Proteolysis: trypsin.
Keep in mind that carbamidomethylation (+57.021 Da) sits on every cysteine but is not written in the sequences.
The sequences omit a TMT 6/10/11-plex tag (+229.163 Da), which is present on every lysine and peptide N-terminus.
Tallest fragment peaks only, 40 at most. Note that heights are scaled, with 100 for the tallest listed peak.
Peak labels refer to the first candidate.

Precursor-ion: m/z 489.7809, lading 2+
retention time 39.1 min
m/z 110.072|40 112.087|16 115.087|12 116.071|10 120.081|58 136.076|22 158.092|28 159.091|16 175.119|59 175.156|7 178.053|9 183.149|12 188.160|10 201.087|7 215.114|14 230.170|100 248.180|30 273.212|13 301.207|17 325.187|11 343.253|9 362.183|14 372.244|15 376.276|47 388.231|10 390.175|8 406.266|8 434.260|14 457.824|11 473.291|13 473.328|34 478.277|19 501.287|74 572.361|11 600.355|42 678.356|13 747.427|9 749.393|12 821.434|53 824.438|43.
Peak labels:
  112.087 immonium R-NH3
  120.081 immonium F
  158.092 y1-NH3
  175.119 y1
  201.087 internal-AE
  215.114 y2-NH3
  230.170 whole tag
  273.212 a1
  301.207 b1
  362.183 y3-NH3
  372.244 b2
  473.291 a3
  478.277 y4
  501.287 b3
  572.361 a4
  600.355 b4
  678.356 y6
  747.427 b5
Possible identities:
1) AAEVFGR (very high)
Molecular formula: C41[13C]4H72N11[15N]O12; Theoretical neutral mass: 977.5497 Da; Share of listed intensity explained: 55%; Observed mass: 977.547 Da; Residues the ladder does not order: none